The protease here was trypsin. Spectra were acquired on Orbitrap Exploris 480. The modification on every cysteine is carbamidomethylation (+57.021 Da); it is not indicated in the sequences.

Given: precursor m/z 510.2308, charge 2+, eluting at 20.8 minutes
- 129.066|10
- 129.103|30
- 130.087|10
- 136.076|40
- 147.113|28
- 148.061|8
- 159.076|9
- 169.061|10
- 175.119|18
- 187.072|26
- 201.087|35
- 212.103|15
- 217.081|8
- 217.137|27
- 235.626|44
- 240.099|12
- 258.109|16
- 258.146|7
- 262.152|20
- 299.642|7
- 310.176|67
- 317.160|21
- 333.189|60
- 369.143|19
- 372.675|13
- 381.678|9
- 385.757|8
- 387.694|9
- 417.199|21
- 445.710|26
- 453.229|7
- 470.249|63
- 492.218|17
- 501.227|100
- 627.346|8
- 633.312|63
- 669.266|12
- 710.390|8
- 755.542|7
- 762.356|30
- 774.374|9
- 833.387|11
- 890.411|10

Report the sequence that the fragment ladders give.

A precursor at m/z 510.2308 with charge 2+ means a neutral mass of 1018.447 Da.

The y series is read from the C-terminus and starts from water plus a proton (19.018):
y1 175.119: +156.101 = R
y2 262.152: +87.033 = S
y3 333.189: +71.037 = A
y4 470.249: +137.060 = H
y5 633.312: +163.063 = Y
y6 762.356: +129.044 = E
y7 833.387: +71.031 = A
y8 890.411: +57.024 = G
From the last y ion to the whole peptide (MH+): 129.04 = E

b series, reading in from the N-terminus, initial value a proton (1.007):
b? 187.072: +186.065 = a gap, perhaps W, or A + D, or E + G
b? 258.109: +71.037 = A

Peptide: EGAEYHASR | calculated mass: 1018.447 Da.

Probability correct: 0.99
Peak identities:
mz,ion
129.066,int(GA)
136.076,Imm-Y
159.076,a2
169.061,b2-H2O
175.119,y1
187.072,b2
201.087,int(AE)
235.626,y4^2+
240.099,b3-H2O
258.109,b3
262.152,y2
317.160,y5^2+
333.189,y3
369.143,b4-H2O
372.675,y6-H2O^2+
381.678,y6^2+
417.199,y7^2+
445.710,y8^2+
470.249,y4
501.227,parent-H2O^2+
633.312,y5
669.266,b6-H2O
762.356,y6
833.387,y7
890.411,y8